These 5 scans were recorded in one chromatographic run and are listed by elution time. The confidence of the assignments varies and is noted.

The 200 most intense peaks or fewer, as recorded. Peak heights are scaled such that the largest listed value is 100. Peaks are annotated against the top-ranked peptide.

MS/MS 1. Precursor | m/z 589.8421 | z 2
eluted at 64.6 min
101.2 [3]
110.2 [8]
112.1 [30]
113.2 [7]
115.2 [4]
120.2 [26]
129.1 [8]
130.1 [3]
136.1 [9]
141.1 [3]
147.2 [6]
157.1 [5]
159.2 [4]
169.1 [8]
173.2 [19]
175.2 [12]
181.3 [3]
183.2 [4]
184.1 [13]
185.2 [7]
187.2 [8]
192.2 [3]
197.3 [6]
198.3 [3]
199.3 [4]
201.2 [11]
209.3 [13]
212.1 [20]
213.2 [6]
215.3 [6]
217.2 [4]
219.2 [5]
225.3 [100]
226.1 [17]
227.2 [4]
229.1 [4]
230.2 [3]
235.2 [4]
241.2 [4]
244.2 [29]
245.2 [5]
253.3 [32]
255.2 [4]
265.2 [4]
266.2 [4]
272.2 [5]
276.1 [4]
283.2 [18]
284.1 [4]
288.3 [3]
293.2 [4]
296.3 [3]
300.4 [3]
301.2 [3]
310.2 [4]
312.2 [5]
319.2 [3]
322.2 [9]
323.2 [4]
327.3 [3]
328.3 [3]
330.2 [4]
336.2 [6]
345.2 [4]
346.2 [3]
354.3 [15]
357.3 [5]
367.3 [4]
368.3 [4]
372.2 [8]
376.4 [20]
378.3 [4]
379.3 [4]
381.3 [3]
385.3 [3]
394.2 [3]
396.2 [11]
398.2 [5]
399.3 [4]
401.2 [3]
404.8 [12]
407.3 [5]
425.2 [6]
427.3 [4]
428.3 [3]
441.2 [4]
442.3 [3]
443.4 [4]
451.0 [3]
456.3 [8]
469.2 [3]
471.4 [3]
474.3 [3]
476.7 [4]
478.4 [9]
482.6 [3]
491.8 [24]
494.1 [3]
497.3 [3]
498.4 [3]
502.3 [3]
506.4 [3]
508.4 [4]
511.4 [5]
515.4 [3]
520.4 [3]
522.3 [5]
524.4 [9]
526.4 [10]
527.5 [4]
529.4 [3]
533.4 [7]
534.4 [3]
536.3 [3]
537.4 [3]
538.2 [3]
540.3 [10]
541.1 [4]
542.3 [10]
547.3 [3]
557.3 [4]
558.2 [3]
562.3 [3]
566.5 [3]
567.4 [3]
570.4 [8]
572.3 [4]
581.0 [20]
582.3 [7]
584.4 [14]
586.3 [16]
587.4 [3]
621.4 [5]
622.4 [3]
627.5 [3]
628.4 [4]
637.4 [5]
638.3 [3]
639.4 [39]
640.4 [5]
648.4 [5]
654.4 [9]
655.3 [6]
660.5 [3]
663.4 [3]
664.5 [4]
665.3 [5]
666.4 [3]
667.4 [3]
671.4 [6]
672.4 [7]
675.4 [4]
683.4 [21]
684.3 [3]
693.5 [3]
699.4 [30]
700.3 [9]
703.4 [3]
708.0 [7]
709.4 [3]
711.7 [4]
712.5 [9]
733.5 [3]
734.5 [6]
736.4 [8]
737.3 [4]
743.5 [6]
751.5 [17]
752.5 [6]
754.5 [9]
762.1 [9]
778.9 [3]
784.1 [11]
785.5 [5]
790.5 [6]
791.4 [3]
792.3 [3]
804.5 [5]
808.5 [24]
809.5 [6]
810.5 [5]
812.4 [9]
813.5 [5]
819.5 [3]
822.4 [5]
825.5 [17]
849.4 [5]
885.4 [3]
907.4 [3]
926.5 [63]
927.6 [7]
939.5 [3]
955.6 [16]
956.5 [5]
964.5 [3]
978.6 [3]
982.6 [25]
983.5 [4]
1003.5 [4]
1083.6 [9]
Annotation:
112.1 → a1
147.2 → y1
225.3 → a2
235.2 → b2-H2O
244.2 → y2
253.3 → b2
336.2 → b3-H2O
354.3 → b3
357.3 → y3
407.3 → b4-H2O
522.3 → b5-H2O
540.3 → b5
541.1 → b5 iso1
542.3 → y5
581.0 → precursor-H2O^2
637.4 → b6
639.4 → y6
640.4 → y6 iso1
751.5 → b7
752.5 → b7 iso1
754.5 → y7
804.5 → b8-H2O
822.4 → b8
825.5 → y8
926.5 → y9
927.6 → y9 iso1
Best candidate: [Delta:H(2)C(2)]-LLTADPNALPK
How sure: medium

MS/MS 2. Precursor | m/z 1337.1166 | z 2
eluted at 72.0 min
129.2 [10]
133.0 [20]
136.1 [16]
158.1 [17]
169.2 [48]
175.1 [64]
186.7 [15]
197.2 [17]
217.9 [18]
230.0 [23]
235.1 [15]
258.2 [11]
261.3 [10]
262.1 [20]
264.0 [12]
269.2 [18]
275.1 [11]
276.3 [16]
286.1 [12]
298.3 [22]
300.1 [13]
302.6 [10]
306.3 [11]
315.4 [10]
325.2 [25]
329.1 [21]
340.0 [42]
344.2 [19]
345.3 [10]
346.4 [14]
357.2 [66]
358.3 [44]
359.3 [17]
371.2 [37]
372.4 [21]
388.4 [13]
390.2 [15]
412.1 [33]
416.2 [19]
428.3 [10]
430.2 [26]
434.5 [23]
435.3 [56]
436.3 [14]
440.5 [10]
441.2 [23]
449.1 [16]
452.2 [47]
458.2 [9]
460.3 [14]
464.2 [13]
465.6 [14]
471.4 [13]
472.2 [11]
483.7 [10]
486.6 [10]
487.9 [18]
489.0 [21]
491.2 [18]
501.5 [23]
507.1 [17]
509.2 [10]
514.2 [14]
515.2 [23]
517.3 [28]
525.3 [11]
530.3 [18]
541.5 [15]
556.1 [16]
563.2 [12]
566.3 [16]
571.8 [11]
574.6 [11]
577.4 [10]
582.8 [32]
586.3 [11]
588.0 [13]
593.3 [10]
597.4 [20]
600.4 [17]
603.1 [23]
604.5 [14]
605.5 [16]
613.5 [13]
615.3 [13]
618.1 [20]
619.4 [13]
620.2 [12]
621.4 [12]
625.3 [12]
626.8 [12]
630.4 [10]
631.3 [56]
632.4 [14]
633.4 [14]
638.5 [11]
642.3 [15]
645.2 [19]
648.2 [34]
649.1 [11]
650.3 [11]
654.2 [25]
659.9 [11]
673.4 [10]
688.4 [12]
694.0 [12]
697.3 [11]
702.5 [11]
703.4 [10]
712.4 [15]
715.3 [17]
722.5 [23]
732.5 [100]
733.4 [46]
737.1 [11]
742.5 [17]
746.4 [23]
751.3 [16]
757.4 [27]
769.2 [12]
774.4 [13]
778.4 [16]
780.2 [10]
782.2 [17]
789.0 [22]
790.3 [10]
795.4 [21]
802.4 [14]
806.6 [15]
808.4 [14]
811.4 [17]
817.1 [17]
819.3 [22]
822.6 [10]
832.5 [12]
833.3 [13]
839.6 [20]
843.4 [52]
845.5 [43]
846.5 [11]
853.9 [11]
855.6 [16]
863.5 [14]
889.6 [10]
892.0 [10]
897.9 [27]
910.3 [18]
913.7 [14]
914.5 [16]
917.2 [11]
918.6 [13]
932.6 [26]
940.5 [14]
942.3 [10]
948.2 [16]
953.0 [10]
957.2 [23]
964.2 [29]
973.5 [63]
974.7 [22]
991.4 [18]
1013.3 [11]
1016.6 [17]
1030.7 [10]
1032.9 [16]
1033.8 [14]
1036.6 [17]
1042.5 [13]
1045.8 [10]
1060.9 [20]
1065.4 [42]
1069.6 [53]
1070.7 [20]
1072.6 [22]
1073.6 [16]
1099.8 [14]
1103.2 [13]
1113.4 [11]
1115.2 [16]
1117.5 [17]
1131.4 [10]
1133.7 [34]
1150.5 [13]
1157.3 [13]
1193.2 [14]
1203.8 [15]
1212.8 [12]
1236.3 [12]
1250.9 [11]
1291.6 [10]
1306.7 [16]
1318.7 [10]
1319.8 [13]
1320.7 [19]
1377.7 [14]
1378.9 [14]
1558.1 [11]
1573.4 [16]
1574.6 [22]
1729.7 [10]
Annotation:
136.1 → imm(Y)
175.1 → y1
275.1 → b2-NH3
452.2 → b3
631.3 → b5-NH3
632.4 → b5-NH3 iso1
648.2 → b5
649.1 → b5 iso1
732.5 → y7
733.4 → y7 iso1
790.3 → b6-H2O
808.4 → b6
845.5 → y8
846.5 → y8 iso1
973.5 → y9
974.7 → y9 iso1
1065.4 → b9-H2O
1072.6 → y10
1073.6 → y10 iso1
1306.7 → y12
Best candidate: QYC[Carbamidomethyl]PVC[Carbamidomethyl]GSMPVSSM[Oxidation]VQIGTTQGLR with an M+1 precursor
How sure: fairly high
Alternatives: QYC[Carbamidomethyl]PVC[Carbamidomethyl]GSM[Oxidation]PVSSMVQIGTTQGLR with an M+1 precursor [very low]
Molecular formula: C110H182N32O37S4
Residues whose order the peaks leave open: Q1-C3, P4-V5, G7-S12, S13-M14, G18-L23

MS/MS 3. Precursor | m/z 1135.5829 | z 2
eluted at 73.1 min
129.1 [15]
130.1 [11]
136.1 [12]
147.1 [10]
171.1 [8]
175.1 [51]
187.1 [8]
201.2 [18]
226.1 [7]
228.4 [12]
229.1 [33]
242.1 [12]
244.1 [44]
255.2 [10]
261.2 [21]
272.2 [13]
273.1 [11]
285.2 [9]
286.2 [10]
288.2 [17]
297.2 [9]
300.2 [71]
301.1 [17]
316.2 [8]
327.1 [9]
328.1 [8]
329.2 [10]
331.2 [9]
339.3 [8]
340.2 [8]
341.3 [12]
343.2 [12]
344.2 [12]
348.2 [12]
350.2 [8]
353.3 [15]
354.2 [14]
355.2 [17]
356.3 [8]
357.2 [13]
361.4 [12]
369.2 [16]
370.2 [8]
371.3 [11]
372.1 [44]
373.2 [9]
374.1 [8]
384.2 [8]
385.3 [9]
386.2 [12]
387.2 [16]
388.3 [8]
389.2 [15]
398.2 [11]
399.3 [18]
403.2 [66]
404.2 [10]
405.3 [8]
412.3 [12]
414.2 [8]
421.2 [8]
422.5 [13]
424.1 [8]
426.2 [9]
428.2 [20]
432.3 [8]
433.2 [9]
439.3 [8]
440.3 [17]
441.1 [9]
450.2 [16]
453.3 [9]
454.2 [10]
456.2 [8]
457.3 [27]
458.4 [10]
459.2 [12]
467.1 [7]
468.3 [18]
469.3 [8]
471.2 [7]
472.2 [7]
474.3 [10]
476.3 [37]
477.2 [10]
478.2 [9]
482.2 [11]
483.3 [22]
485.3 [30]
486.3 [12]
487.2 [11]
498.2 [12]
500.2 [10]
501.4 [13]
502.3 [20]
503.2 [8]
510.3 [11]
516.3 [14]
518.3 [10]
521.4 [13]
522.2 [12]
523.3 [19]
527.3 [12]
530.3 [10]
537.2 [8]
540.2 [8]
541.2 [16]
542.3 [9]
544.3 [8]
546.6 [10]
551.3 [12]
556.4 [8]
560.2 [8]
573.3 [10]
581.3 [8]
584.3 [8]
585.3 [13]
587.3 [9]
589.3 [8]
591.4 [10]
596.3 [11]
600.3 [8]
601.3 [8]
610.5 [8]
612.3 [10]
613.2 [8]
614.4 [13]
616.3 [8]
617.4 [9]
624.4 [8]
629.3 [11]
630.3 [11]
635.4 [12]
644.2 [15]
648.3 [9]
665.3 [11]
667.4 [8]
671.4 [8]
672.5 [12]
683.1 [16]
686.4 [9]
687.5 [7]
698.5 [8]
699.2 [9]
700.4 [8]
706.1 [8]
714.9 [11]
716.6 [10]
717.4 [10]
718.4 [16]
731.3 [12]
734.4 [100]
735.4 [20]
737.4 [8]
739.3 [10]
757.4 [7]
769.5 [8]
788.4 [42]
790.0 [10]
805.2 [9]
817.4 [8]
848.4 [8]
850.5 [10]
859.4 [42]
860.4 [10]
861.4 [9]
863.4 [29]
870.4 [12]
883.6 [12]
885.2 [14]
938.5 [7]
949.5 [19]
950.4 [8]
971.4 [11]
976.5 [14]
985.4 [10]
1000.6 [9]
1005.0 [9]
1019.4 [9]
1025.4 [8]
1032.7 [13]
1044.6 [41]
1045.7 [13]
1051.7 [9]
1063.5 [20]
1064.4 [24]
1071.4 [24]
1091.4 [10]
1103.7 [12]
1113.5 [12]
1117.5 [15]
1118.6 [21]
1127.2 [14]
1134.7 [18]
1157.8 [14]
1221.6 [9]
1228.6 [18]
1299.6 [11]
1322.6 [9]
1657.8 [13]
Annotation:
129.1 → b2
175.1 → y1
226.1 → b3-H2O
244.1 → b3
288.2 → y2-H2O
355.2 → b4-NH3
372.1 → b4
373.2 → b4 iso1
386.2 → y3-NH3
403.2 → y3
404.2 → y3 iso1
457.3 → a5
467.1 → b5-H2O
468.3 → b5-NH3
469.3 → b5-NH3 iso1
485.3 → b5
486.3 → b5 iso1
516.3 → y4
585.3 → a6
596.3 → b6-NH3
600.3 → y5-NH3
617.4 → y5
700.4 → b7
731.3 → y6
739.3 → b8-H2O
757.4 → b8
788.4 → y7
859.4 → y8
860.4 → y8 iso1
971.4 → b10
1044.6 → y9
1045.7 → y9 iso1
1113.5 → b12
1157.8 → y10
1228.6 → y11
1299.6 → y12
1657.8 → y16
Best candidate: AGDQIQSGVDAAIK[Carbamidomethyl]AGNTLPMR
How sure: fairly high
Molecular formula: C94H160N30O33S
Residues whose order the peaks leave open: A1-G2, V9-D10, P20-M21

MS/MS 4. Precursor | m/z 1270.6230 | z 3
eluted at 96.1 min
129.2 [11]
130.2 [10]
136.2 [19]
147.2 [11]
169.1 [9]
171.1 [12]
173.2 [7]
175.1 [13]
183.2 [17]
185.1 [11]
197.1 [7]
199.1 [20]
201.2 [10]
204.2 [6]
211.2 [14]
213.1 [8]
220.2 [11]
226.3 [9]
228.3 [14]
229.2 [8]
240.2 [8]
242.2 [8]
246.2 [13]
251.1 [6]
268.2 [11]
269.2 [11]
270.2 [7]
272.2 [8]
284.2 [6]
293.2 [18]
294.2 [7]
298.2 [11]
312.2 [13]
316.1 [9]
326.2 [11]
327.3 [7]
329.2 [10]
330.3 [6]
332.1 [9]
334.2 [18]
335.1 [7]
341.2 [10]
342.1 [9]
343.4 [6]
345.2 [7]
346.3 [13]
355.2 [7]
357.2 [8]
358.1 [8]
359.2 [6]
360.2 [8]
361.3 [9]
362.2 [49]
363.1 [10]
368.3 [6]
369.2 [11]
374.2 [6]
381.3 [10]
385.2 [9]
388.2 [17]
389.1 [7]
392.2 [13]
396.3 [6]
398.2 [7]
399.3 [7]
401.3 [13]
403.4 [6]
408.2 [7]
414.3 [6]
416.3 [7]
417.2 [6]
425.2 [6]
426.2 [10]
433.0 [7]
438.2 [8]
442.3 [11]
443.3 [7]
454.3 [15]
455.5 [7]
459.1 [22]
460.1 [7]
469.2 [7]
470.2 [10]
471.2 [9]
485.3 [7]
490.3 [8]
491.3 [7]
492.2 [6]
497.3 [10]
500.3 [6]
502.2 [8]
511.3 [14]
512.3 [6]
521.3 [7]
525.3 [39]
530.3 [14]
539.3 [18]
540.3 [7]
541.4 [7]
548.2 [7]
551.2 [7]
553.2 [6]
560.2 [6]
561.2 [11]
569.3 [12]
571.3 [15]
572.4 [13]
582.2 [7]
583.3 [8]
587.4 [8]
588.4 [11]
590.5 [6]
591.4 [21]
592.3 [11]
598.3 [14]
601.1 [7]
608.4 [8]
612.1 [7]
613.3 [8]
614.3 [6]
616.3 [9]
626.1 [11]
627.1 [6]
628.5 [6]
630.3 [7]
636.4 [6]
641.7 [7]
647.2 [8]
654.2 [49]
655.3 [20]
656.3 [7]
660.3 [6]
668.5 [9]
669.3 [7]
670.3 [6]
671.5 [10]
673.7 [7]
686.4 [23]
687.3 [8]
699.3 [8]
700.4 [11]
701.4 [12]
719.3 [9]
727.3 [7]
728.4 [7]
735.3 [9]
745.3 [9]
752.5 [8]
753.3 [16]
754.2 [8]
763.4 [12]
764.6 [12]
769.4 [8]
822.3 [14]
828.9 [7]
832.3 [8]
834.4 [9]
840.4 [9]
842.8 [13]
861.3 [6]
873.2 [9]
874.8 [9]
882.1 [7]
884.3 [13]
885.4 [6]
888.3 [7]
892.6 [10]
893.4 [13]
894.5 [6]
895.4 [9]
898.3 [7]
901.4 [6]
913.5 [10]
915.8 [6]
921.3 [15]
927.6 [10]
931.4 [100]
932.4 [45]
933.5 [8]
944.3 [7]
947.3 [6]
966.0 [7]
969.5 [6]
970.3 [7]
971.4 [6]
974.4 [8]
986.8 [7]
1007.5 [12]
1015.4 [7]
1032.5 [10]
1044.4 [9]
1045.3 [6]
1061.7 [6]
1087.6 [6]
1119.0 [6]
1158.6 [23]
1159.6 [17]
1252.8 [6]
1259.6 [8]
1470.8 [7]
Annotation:
136.2 → imm(Y)
147.2 → y1
171.1 → a2
199.1 → b2
246.2 → y2
334.2 → a3
361.3 → y3
362.2 → b3
363.1 → b3 iso1
490.3 → y4
525.3 → b4
591.4 → y5
592.3 → y5 iso1
654.2 → b5
655.3 → b5 iso1
753.3 → b6
754.2 → b6 iso1
763.4 → y7
834.4 → y8
840.4 → b7
892.6 → b16^2
893.4 → y19^2
931.4 → y9
932.4 → y9 iso1
1044.4 → y10
1045.3 → y10 iso1
1158.6 → y12
1159.6 → y12 iso1
1259.6 → y13
Best candidate: [Delta:H(2)C(2)]-DGYYEVSVDKTNGEVTLAGGATSPLTGGLPATATEDVK
How sure: fairly high
Residues whose order the peaks leave open: D1-G2, V8-T16, L17-G19, G20-L25, T32-A33

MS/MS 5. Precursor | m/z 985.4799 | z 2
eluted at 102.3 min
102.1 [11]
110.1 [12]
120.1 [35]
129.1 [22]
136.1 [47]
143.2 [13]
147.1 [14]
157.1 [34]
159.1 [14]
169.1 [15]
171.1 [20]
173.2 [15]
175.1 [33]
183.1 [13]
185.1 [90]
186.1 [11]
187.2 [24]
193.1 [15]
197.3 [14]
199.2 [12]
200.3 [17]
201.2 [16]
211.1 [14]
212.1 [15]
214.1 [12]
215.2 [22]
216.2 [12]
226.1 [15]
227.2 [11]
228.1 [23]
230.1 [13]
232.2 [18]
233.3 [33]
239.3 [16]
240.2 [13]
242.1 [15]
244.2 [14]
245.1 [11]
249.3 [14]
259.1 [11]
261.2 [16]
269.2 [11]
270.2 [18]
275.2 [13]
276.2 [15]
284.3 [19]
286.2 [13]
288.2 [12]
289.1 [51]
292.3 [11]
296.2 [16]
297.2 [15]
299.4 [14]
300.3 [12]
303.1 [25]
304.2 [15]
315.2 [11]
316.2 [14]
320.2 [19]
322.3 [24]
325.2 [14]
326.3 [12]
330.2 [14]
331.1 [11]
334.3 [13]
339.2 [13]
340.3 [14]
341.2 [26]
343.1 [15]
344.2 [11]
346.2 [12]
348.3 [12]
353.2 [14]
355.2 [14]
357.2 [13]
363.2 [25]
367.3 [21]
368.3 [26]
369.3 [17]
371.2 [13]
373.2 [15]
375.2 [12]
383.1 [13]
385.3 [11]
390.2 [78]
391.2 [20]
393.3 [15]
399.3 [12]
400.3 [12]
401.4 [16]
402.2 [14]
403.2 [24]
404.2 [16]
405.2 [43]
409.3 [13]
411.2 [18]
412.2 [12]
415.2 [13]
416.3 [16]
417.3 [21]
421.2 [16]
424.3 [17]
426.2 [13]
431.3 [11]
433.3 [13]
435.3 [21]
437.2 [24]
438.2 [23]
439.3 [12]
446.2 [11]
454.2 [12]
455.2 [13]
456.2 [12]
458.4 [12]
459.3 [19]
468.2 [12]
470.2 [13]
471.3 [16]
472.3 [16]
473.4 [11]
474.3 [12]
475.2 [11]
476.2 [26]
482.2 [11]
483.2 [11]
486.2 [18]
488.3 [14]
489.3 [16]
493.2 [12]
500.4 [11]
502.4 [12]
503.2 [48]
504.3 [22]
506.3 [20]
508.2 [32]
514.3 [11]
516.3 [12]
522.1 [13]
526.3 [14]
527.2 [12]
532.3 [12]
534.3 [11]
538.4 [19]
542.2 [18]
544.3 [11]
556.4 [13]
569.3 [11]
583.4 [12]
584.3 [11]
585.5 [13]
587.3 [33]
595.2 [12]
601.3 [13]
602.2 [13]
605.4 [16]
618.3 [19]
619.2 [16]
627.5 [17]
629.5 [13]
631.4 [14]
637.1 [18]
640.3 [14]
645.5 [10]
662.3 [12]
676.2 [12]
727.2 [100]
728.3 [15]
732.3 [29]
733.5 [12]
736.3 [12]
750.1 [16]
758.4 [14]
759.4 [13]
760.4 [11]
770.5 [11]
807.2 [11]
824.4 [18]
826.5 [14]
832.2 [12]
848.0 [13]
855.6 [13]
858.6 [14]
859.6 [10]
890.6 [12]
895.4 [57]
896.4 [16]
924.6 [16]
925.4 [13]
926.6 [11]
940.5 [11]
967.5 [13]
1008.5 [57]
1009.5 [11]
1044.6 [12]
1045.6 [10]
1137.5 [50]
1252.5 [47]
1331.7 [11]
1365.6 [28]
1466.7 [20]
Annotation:
136.1 → imm(Y)
157.1 → a2 or y1-H2O
175.1 → y1
185.1 → b2
214.1 → y2-H2O
232.2 → y2
284.3 → b3
289.1 → y3
341.2 → b4
373.2 → y4-NH3
390.2 → y4
391.2 → y4 iso1
476.2 → a5
503.2 → y5
504.3 → b5
587.3 → b6-H2O
601.3 → y6-NH3
605.4 → b6
618.3 → y6
732.3 → y7
733.5 → y7 iso1
895.4 → y8
896.4 → y8 iso1
1008.5 → y9
1009.5 → y9 iso1
1137.5 → y10
1252.5 → y11
1365.6 → y12
1466.7 → y13
Best candidate: LAVGYTLDELM[Dioxidation]NDITGGR
How sure: fairly high
Molecular formula: C83H136N22O31S
Residues whose order the peaks leave open: L1-A2

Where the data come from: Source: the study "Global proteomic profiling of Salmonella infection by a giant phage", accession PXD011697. The analysed material came from Salmonella phage SPN3US. Recorded for this sample: material: cells; medium: M9CA medium with glucose. Digestion protease: trypsin. Instrument for these spectra: Orbitrap Fusion Lumos. Expect fragment mass errors of up to 0.5 m/z.